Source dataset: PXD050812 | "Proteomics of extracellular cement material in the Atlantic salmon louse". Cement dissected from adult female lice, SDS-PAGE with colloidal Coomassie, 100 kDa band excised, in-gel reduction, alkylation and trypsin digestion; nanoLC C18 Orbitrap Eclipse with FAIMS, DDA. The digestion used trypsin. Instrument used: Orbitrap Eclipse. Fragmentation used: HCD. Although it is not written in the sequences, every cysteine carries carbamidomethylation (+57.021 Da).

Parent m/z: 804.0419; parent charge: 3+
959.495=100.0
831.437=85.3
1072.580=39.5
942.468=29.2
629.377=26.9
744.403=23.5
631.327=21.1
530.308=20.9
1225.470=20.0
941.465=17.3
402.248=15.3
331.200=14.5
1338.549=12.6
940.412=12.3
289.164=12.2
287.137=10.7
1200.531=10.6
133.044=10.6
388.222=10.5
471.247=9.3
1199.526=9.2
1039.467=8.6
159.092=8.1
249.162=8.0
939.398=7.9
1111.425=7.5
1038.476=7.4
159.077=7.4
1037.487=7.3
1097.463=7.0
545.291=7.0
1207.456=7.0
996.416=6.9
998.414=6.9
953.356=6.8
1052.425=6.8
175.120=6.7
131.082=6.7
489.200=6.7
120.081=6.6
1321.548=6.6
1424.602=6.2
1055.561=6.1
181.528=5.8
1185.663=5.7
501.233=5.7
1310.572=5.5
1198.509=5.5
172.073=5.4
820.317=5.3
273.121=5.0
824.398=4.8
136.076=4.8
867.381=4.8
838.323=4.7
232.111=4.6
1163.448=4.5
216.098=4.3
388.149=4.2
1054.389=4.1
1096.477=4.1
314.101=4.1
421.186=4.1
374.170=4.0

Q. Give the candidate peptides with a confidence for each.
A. SAQSDSDFDTGNLLQSDVQLNR
Estimated confidence: 99%

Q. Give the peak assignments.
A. {"120.081": "imm F", "131.082": "a2", "159.077": "b2", "172.073": "int(GN)", "175.120": "y1", "216.098": "int(QS)", "273.121": "int(TGN)", "287.137": "b3", "289.164": "y2", "374.170": "b4", "388.149": "int(DTGN)", "402.248": "y3", "471.247": "y8-H2O²⁺", "489.200": "b5", "530.308": "y4", "629.377": "y5", "744.403": "y6", "820.317": "b8-H2O", "831.437": "y7", "838.323": "b8", "942.468": "y8-NH3", "953.356": "b9", "959.495": "y8", "1055.561": "y9-NH3", "1072.580": "y9", "1111.425": "b11", "1185.663": "y10", "1207.456": "b12-H2O", "1225.470": "b12", "1338.549": "b13"}

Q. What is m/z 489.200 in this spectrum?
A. The m/z 489.200 peak is b5, meaning the first 5 residues (SAQSD), charge 1+.

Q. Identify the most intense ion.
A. m/z 959.495 is due to y8, that is, the last 8 residues (QSDVQLNR), charge 1+.

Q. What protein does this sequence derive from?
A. (salmon louse) hypothetical protein (LSAA_262, A0A817FCE1), residues 43 to 64; the same sequence is also encoded elsewhere (other genes: 1).